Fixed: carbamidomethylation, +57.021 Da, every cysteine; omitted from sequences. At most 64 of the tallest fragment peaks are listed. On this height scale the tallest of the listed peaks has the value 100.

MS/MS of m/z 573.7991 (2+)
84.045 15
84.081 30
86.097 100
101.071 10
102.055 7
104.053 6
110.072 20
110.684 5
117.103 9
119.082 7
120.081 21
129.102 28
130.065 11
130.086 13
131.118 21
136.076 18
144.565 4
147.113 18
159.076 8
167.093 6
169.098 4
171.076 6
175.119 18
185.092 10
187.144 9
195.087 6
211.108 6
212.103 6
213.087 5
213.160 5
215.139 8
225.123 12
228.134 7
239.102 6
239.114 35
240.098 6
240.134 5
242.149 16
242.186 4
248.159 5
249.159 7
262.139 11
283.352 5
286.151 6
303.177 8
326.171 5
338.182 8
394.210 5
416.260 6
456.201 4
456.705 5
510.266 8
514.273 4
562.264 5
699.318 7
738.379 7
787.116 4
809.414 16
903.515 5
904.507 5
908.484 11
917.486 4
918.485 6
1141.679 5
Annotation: 175.119: y1 | 510.266: y4 | 738.379: y6 | 809.414: y7 | 908.484: y8 | 239.114: b2 | 338.182: b3 | 514.273: y9-H2O^2 | 86.097: immonium L/I | 110.072: immonium H | 120.081: immonium F
Best match: THVALDFTSR
Match confidence: 99%
Next best: n/a
Modifications: none
Molecular formula: C50H79N15O16
Calculated mass: 1145.5829 Da
Matched intensity: 36%
Bond coverage: 5 of 9
Species: Dicentrarchus labrax
Observed mass: 1145.584 Da
Residues whose order the peaks leave open: T1-H2, L5-D6, F7-S9

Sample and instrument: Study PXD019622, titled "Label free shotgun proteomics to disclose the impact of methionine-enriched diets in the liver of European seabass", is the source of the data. Source species: Dicentrarchus labrax. Experimental condition: material: liver; time: 85 days of feeding. The protein sample was treated with trypsin for digestion. Mass spectrometer used: Q Exactive.